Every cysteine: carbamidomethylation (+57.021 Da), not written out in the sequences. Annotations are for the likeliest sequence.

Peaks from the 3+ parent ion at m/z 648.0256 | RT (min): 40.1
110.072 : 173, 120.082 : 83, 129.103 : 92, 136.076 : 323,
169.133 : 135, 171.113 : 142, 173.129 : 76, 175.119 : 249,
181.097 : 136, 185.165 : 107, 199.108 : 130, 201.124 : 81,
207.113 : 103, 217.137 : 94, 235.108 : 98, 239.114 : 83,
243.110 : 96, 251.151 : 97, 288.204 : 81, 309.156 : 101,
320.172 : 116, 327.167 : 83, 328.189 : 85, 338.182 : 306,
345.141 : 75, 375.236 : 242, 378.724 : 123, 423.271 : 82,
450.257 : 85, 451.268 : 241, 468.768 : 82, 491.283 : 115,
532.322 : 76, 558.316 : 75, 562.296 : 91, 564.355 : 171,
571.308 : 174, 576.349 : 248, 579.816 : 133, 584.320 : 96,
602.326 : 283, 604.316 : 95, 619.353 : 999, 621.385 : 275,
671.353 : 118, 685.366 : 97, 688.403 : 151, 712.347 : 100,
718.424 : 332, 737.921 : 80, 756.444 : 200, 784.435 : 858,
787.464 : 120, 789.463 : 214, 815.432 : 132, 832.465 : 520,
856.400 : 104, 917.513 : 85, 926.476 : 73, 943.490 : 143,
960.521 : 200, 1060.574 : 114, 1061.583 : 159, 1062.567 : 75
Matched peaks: 175.119 is y1 +R, 288.204 is y2 +L, 375.236 is y3 +S, 532.322 is y4 +R[Deamidated], 619.353 is y5 +S, 718.424 is y6 +V, 832.465 is y7 +N, 960.521 is y8 +Q, 1061.583 is y9 +T, 579.816 is y10²⁺ +P, 201.124 is b2 +VT, 338.182 is b3 +H, 451.268 is b4 +L, 564.355 is b5 +L, 784.435 is b7 +GY, 602.326 is y5-NH3, 815.432 is y7-NH3, 943.490 is y8-NH3, 571.308 is y10-NH3²⁺, 320.172 is b3-H2O, 604.316 is b11-NH3²⁺, 173.129 is a2, 423.271 is a4, 756.444 is a7, 171.113 is int LG, 181.097 is int PT-H2O, 199.108 is int PT, 239.114 is int TH, 243.110 is int QN, 251.151 is int HL, 309.156 is int PTQ-H2O, 327.167 is int PTQ, 110.072 is immonium H, 136.076 is immonium Y
Rank 1: VTHLLGYPTQNVSR[Deamidated]SLR
Confidence: high
Elemental formula: C85H140N26O26; Monoisotopic mass: 1941.0432 Da; Mass error: +6.0 ppm; Bonds covered: 14 of 16; Neutral mass: 1941.055 Da; Order taken from the database: V1-T2, G6-Y7

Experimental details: Derived from Homo sapiens. Cleavage enzyme: trypsin. The fragments were produced by HCD.